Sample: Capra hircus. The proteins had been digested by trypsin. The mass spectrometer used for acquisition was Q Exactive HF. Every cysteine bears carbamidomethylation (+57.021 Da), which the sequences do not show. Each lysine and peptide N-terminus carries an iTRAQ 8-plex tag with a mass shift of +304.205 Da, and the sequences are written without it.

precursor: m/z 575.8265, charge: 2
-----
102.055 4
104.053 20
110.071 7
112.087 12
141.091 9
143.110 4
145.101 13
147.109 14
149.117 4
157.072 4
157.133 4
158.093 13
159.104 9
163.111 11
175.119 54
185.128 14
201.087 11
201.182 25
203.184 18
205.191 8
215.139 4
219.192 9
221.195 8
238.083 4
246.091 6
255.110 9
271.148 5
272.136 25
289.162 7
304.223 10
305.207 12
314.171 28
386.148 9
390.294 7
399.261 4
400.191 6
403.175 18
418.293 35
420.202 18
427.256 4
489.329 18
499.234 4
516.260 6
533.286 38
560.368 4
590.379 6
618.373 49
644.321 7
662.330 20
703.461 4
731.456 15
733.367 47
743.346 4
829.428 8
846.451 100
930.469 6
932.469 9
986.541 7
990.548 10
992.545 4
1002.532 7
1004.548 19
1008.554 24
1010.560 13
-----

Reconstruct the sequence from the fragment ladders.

The precursor, m/z 575.8265 with charge state 2+, has neutral mass 1149.638 Da.

The y-ion series, read from the C-terminus, with a start of 19.018 (water plus a proton):
y1 175.119: +156.101 = R
y2 289.162: +114.043 = N
y3 420.202: +131.040 = M
y4 533.286: +113.084 = L/I
y5 662.330: +129.044 = E
y6 733.367: +71.037 = A
Subtract the last y ion from the whole peptide (MH+): 417.28 = L/I with the terminal +304.21

The b series goes from the N-terminus, and its starting value is a proton (1.007):
b1 418.293: +417.286 = L/I with the terminal +304.21
b2 489.329: +71.036 = A
b3 618.373: +129.044 = E
b4 731.456: +113.083 = L/I
What remains between the final b ion and the whole peptide (MH+, less water)? 401.18 = a gap (residues unknown)

Peptide: LAEIMNR | calculated mass: 1149.648 Da. The masses do not tell L from I, so that choice is not read from the ladders.

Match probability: 99%
Ion assignments:
175.119,y1
618.373,b3
733.367,y6
533.286,y4
418.293,b1
314.171,int(AEI)
272.136,y2-NH3
104.053,immonium M
662.330,y5
489.329,b2
420.202,y3
403.175,y3-NH3
731.456,b4
158.093,y1-NH3
112.087,immonium R-NH3
201.087,int(AE)
289.162,y2
644.321,y5-H2O
246.091,int(MN)
516.260,y4-NH3
590.379,a3
102.055,immonium E
703.461,a4